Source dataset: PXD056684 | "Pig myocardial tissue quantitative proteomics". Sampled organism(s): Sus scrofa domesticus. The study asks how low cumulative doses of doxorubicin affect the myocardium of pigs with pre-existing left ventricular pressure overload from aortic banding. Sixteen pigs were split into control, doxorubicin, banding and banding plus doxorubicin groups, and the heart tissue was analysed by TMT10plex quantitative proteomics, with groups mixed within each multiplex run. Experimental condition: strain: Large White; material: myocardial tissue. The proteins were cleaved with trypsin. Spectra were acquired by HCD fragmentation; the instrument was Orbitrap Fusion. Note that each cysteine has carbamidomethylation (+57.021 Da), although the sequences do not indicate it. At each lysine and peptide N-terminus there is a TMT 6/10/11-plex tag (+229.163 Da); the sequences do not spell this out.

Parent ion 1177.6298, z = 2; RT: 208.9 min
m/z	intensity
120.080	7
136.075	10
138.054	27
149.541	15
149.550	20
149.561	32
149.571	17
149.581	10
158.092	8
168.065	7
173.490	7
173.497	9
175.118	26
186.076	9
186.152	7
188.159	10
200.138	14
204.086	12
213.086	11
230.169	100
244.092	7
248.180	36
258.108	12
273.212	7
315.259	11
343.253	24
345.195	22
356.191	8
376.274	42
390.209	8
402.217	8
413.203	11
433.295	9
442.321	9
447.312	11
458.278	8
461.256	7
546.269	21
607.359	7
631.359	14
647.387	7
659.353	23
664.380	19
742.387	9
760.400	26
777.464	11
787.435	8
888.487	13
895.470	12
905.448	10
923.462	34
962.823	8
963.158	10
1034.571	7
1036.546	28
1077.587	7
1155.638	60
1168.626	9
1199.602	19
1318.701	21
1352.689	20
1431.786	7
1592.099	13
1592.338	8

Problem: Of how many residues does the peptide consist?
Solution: 21 residues.

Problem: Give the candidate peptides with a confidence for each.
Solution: {"DGSGLTYIYPGIANVTLGGTR": 0.99}

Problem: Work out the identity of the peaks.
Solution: 136.075 -> Y immonium | 158.092 -> y1-NH3 | 175.118 -> y1 | 230.169 -> whole tag | 345.195 -> b1 | 356.191 -> GIAN internal | 390.209 -> y4 | 402.217 -> b2 | 461.256 -> a3 | 546.269 -> b4 | 631.359 -> a5 | 659.353 -> b5 | 742.387 -> b6-H2O | 760.400 -> b6 | 888.487 -> y9 | 895.470 -> a7 | 905.448 -> b7-H2O | 923.462 -> b7 | 1036.546 -> b8 | 1155.638 -> y12 | 1168.626 -> p-H2O++ | 1199.602 -> b9 | 1318.701 -> y13 | 1431.786 -> y14

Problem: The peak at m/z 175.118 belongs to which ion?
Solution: At m/z 175.118: y1, corresponding to the last residue (R), charge 1+.

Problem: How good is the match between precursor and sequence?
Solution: Theoretical m/z = 1177.6313, thus error = -1.3 ppm.

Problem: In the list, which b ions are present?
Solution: b1, b2, b4, b5, b6, b7, b8 and b9.